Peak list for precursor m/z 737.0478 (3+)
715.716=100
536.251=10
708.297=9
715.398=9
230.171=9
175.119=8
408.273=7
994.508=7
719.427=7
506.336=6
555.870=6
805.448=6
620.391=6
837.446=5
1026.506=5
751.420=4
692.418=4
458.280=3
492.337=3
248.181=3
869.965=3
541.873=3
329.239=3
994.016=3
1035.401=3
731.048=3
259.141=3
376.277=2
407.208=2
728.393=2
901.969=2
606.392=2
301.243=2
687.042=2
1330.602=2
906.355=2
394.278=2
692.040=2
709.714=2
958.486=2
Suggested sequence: (tmt)-VEK(tmt)PVVEM(ox)DGDEMTR
Estimated probability: 99%
Mods: a TMT 6/10/11-plex tag on the N-terminus, a TMT 6/10/11-plex tag on K3 and oxidation on M8
Calculated mass: 2208.1172 Da
Backbone bonds with an ion: 10 of 14
Order not fixed by the main ion series: P4-V5, M8-D9, G10-D11, M13-T14
Peak labels:
  715.72 precursor-CH4SO+++
  536.25 y4
  708.30 y6
  230.17 whole tag
  175.12 y1
  408.27 b3++
  506.34 b5++
  555.87 b6++
  620.39 b7++
  837.45 b11++
  751.42 b9++
  458.28 b2
  329.24 b1
  1035.40 y9-CH4SO
  731.05 precursor-H2O+++
  259.14 y2-NH3
  407.21 y3
  901.97 b12++
  301.24 a1
  1330.60 y12-CH4SO
  958.49 b13-H2O++

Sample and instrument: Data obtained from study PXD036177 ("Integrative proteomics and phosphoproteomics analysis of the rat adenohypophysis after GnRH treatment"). The sample was taken from Rattus norvegicus. Recorded for this sample: material: adenohypophysis; multiplexed conditions: negative control and GnRH (gonadorelin) treated. Proteolytic enzyme: trypsin. Spectra were acquired by HCD fragmentation; the instrument was Q Exactive HF.